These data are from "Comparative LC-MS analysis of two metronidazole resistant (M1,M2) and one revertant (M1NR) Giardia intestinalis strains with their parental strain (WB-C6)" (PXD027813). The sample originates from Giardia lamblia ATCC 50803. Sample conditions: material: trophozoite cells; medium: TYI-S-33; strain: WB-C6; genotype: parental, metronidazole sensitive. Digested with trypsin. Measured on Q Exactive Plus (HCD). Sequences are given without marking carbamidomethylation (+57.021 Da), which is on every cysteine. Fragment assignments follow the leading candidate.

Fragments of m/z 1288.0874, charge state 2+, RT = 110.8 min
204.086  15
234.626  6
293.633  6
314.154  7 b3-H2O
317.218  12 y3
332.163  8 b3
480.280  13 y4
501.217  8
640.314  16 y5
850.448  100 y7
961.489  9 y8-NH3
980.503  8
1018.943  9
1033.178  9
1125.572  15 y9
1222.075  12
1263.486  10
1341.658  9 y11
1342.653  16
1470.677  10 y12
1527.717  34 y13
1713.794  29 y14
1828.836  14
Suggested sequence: MVTMDGLNWGESEFQPLCYGLK
Reliability: very likely, 90%
Also possible: nothing close
Modifications: only the fixed ones; Mass error: +0.4 ppm; From protein: Translation elongation factor 1-beta (GL50803_0013561, A8BZ22); Residues: 157-178; Precursor neutral mass: 2574.160 Da; Order taken from the database: M1-T3, M4-N8, S12-E13, F14-Q15, P16-L17, G20-K22